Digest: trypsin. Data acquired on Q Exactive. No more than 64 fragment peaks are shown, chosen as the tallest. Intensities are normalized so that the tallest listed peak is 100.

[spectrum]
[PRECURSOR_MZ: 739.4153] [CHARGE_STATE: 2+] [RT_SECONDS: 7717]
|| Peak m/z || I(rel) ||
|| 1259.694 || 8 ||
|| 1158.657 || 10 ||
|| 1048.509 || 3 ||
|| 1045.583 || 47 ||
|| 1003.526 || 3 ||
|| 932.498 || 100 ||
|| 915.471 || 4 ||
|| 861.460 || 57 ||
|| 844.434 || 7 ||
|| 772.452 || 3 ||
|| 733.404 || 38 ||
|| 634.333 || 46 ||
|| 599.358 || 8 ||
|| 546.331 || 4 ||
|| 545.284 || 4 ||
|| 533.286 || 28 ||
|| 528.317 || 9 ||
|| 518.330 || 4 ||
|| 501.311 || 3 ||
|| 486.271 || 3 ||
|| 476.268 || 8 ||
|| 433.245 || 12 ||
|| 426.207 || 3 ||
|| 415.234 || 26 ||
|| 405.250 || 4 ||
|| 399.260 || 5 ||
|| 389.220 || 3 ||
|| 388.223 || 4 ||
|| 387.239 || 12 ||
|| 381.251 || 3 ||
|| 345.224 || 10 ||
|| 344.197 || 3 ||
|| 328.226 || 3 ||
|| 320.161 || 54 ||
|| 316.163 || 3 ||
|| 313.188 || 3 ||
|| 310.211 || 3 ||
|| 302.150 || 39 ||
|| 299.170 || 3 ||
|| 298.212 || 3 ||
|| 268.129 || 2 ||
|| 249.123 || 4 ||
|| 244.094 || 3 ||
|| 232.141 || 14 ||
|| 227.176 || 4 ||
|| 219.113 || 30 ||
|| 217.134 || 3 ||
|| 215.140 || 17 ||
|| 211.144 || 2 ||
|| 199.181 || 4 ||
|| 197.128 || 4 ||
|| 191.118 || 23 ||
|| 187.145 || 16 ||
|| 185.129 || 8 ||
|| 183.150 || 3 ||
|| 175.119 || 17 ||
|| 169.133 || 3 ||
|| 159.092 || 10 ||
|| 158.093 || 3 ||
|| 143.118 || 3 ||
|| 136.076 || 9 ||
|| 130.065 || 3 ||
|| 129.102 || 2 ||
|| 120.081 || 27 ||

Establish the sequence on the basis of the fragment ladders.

In neutral form, the 2+ precursor at m/z 739.4153 has a mass of 1476.816 Da.

y ladder (C-terminus first), start = water + proton (19.018):
y1 175.119: +156.101 = R
y2 232.141: +57.022 = G
y3 345.224: +113.083 = L/I
y4 476.268: +131.044 = M
y5 533.286: +57.018 = G
y6 634.333: +101.047 = T
y7 733.404: +99.071 = V
y8 861.460: +128.056 = Q
y9 932.498: +71.038 = A
y10 1045.583: +113.085 = L/I
y11 1158.657: +113.074 = L/I
The gap from the last y ion to the whole peptide (MH+) is 319.17, which corresponds to possibly R + Y (order not shown)

From the N-terminus, the b series, with one proton (1.007) as its origin:
b2 219.113: +218.106 = possibly A + F (order not shown)
b3 320.161: +101.048 = T
b4 433.245: +113.084 = L/I
b5 546.331: +113.086 = L/I

These steps get as far as {218.106}TLLAQVTGMLGR, leaving the gaps open. L is written for L/I.

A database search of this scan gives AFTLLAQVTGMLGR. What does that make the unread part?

Gap 218.106 -> AF (218.106)
The peptide's calculated mass is 1476.812 Da.

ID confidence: secure
Annotated peaks:
175.119 → y1
232.141 → y2
345.224 → y3
476.268 → y4
533.286 → y5
634.333 → y6
733.404 → y7
861.460 → y8
932.498 → y9
1045.583 → y10
1158.657 → y11
219.113 → b2
320.161 → b3
433.245 → b4
546.331 → b5
158.093 → y1-17
844.434 → y8-17
915.471 → y9-17
302.150 → b3-18
415.234 → b4-18
528.317 → b5-18
599.358 → b6-18
191.118 → a2
405.250 → a4
518.330 → a5
185.129 → internal LA
187.145 → internal TL-28
197.128 → internal TL-18
199.181 → internal LL-28
215.140 → internal TL
227.176 → internal LL
249.123 → internal FT
298.212 → internal LLA
299.170 → internal AQV
310.211 → internal TLL-18
313.188 → internal LAQ
328.226 → internal TLL
399.260 → internal TLLA
120.081 → imm(F)